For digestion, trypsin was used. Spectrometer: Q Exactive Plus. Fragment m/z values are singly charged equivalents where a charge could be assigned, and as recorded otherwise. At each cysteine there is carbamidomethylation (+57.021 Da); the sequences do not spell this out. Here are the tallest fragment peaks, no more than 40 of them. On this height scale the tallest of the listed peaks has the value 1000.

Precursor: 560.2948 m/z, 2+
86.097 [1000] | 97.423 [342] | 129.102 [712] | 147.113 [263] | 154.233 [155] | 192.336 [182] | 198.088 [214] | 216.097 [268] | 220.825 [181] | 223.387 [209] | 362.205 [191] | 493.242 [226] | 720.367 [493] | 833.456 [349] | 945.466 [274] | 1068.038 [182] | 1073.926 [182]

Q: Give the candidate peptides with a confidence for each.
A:
* AGSALNLMQSK (99%)

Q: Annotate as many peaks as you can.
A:
immonium L/I	86.097
y1-18	129.102
y1	147.113
b3-18	198.088
b3	216.097
y3	362.205
y4	493.242
y6	720.367
y7	833.456

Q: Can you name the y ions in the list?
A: y1, y3, y4, y6 and y7.